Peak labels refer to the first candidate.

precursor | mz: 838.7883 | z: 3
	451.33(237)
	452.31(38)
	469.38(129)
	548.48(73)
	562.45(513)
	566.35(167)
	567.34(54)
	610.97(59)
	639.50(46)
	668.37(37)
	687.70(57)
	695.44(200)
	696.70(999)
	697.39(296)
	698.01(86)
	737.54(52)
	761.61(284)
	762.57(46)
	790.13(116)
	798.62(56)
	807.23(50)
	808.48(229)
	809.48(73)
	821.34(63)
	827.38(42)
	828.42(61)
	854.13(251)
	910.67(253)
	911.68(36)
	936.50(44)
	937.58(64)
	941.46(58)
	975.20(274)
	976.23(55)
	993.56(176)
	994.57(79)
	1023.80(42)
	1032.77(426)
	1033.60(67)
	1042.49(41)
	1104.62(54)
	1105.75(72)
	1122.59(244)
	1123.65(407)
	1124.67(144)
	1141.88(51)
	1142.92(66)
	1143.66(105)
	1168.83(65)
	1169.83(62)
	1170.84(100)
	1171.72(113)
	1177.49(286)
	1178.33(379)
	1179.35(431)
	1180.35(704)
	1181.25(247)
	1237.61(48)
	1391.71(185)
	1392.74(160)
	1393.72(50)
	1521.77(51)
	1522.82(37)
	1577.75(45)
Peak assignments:
- 451.33: y1 +K(tmtpro)
- 566.35: y2 +D
- 695.44: y3 +E
- 808.48: y4 +L
- 936.50: y5 +Q
- 993.56: y6 +G
- 1122.59: y7 +E
- 1237.61: y8 +D
- 1391.71: y10 +PG
- 1577.75: y12 +GE
- 737.54: b1 +(tmtpro)-K(tmtpro)
- 937.58: b3 +AE
- 469.38: b3(2+)
- 1123.65: b5 +GE
- 1521.77: b9
- 761.61: b9(2+)
- 790.13: b10(2+) +G
- 910.67: b12(2+) +QL
- 975.20: b13(2+) +E
- 1032.77: b14(2+) +D
- 1104.62: y7-H2O
- 1105.75: b5-H2O
- 696.70: y10(2+) or b8(2+)
- 854.13: b11(2+) or y13(2+)
- 452.31: y1 isotope
- 567.34: y2 isotope
- 809.48: y4 isotope
- 1124.67: b5 isotope
- 1522.82: b9 isotope
Match: (tmtpro)-K(tmtpro)AEGEPGDEGQLEDK(tmtpro) [0.99]
Modifications: a TMTpro tag on the N-terminus, a TMTpro tag on K1 and a TMTpro tag on K15
Elemental formula: C89[13C]21H179N21[15N]6O38
Calculated mass: 2513.3431 Da
Precursor mass error: -0.0 ppm
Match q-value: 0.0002
Protein's organism: Homo sapiens

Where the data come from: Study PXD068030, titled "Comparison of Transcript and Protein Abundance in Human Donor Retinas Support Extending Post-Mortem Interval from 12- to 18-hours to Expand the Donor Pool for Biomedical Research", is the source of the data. The sample is from Homo sapiens. Protease used: trypsin. Fragmentation: CID; instrument: Orbitrap Eclipse. Fragment m/z values are accurate only to about 0.5.